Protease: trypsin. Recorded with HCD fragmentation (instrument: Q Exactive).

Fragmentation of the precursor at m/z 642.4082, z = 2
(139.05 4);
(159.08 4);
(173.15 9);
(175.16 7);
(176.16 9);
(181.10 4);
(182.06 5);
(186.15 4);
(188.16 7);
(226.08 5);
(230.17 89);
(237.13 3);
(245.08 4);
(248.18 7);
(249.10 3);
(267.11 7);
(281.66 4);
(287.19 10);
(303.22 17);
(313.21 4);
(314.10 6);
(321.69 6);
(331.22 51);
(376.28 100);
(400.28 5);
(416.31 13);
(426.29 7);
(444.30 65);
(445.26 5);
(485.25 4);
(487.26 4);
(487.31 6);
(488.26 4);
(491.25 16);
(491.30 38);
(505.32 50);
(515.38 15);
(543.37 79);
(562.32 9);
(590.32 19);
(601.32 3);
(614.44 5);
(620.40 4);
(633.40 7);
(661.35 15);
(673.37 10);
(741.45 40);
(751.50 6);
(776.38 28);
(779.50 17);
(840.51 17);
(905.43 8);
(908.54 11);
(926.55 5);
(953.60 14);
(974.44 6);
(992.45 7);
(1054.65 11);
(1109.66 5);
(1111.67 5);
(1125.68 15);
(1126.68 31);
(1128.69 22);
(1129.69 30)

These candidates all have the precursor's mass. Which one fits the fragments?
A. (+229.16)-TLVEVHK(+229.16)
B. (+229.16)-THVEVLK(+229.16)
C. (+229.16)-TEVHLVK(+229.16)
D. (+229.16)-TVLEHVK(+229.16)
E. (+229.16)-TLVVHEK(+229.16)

It's E: (+229.16)-TLVVHEK(+229.16). The matched b and y ions number 8 for A, 4 for B, 4 for C, 6 for D and 10 for E.

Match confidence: very likely
Peak labels:
230.17 → tag ion
237.13 → internal VH
249.10 → internal HE-H2O
267.11 → internal HE
303.22 → a1
331.22 → b1
376.28 → y1
416.31 → a2
426.29 → b2-H2O
444.30 → b2
487.31 → y2-H2O
505.32 → y2
515.38 → a3
543.37 → b3
633.40 → prec-H2O^2
741.45 → y4
751.50 → a5
779.50 → b5
840.51 → y5
908.54 → b6
953.60 → y6